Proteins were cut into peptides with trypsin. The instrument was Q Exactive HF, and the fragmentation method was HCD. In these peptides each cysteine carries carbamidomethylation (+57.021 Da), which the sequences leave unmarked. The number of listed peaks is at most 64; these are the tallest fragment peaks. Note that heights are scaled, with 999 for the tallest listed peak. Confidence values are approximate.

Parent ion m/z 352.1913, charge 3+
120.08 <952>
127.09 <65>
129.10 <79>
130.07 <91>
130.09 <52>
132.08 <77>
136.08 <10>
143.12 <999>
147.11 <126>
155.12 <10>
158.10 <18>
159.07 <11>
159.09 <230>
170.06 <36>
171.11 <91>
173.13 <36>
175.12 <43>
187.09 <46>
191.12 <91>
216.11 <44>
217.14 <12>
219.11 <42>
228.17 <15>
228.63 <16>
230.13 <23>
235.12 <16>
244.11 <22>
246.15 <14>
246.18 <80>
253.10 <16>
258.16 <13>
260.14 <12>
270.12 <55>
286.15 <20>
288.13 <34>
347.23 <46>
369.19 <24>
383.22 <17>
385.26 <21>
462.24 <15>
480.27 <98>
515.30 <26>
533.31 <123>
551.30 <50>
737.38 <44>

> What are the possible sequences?
FAVWAPHAR
Certainty: high
Competing matches: none

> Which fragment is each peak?
imm. F at 120.08 | internal AV-CO at 143.12 | imm. W at 159.09 | internal AV at 171.11 | y1 at 175.12 | a2 at 191.12 | b2 at 219.11 | internal PH at 235.12 | y2 at 246.15 | internal VW at 286.15 | y6++ at 369.19 | y3 at 383.22 | y4 at 480.27 | y5 at 551.30 | y6 at 737.38

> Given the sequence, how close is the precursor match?
The m/z should be 352.1909 in theory, so the error is +1.2 ppm.